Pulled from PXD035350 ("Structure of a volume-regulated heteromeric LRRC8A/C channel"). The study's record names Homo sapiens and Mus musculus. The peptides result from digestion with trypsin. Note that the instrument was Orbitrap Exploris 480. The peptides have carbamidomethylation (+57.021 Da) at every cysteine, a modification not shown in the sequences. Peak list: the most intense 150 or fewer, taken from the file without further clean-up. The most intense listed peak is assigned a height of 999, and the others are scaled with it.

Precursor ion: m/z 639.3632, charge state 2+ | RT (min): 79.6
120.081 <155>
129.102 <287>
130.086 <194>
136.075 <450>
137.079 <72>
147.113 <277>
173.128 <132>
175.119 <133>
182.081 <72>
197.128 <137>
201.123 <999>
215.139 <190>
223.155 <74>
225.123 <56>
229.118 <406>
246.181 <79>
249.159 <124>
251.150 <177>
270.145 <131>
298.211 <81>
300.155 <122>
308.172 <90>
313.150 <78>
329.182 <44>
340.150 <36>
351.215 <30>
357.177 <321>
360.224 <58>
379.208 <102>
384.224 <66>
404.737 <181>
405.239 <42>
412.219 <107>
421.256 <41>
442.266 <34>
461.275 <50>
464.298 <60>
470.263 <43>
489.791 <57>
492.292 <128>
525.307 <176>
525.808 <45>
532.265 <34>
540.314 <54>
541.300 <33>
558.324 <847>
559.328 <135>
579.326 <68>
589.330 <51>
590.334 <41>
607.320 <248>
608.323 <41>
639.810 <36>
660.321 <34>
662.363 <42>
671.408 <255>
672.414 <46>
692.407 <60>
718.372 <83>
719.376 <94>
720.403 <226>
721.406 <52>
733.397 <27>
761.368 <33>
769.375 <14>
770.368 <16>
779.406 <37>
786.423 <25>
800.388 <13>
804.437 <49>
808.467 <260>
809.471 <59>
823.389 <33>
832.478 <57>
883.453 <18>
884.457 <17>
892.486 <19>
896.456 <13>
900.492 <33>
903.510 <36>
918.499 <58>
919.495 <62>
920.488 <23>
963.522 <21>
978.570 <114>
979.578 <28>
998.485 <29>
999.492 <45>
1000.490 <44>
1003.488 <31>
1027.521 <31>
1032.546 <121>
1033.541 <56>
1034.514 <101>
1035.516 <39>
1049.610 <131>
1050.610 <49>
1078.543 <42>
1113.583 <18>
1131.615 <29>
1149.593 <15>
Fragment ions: 147.113 is y1; 246.181 is y2; 360.224 is y3; 461.275 is y4; 558.324 is y5; 671.408 is y6; 808.467 is y7; 404.737 is y7²⁺; 978.570 is y9; 489.791 is y9²⁺; 1049.610 is y10; 525.307 is y10²⁺; 229.118 is b2; 300.155 is b3; 357.177 is b4; 470.263 is b5; 607.320 is b6; 720.403 is b7; 918.499 is b9; 1032.546 is b10; 1131.615 is b11; 129.102 is y1-H2O; 130.086 is y1-NH3; 540.314 is y5-H2O; 541.300 is y5-NH3; 900.492 is b9-H2O; 201.123 is a2; 329.182 is a4; 442.266 is a5; 579.326 is a6; 692.407 is a7; 223.155 is IH-CO internal; 251.150 is IH internal; 308.172 is GIH internal; 313.150 is PTN internal; 379.208 is AGIH internal; 412.219 is PTNV internal; 421.256 is GIHL internal; 405.239 is y7²⁺ 13C; 525.808 is y10²⁺ 13C; 559.328 is y5 13C; 608.323 is b6 13C; 672.414 is y6 13C; 721.406 is b7 13C; 809.471 is y7 13C; 919.495 is b9 13C; 979.578 is y9 13C; 1033.541 is b10 13C; 1050.610 is y10 13C
Matches:
#1 DIAGIHLPTNVK, probability 99%
Modifications: none; Theoretical neutral mass: 1276.7139 Da; Bond coverage: 10 of 11; Observed mass: 1276.712 Da; Residues whose order the peaks leave open: D1-I2